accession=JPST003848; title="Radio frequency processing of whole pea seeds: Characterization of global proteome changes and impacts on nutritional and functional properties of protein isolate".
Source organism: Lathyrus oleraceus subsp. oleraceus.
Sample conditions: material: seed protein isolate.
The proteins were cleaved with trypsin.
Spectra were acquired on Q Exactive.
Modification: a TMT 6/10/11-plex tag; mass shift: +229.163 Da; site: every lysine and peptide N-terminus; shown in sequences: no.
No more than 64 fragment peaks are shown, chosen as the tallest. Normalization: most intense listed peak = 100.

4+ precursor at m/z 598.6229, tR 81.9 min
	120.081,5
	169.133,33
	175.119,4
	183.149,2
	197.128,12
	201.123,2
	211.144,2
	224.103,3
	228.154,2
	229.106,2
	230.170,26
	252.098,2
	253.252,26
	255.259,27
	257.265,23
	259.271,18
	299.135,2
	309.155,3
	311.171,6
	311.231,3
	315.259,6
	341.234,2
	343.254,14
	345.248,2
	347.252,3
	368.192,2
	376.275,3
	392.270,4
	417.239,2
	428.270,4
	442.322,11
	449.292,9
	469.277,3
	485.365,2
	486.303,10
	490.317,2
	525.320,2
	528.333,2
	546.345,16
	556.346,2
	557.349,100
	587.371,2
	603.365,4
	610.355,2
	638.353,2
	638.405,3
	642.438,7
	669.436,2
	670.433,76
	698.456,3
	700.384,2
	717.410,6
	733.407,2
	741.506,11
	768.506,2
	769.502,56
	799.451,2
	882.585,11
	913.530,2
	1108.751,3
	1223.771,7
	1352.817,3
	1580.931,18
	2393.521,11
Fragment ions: 175.119 y1; 230.170 whole tag; 428.270 b2; 469.277 y4-NH3; 486.303 y4; 525.320 b3; 638.405 b4; 698.456 y6; 1108.751 b6; 1223.771 b7; 1352.817 b8; 1580.931 b10
Match: PTPLLKDELDIVIPTIR
Estimated probability: 90%
Modifications: only the fixed ones
Molecular formula: C105[13C]8H193N23[15N]2O30
Theoretical neutral mass: 2390.4554 Da
Mass error: +3.0 ppm
Intensity explained: 13%
Cleavages seen: 10 of 16
Precursor neutral mass: 2390.462 Da
Specificity: one end was not made by the enzyme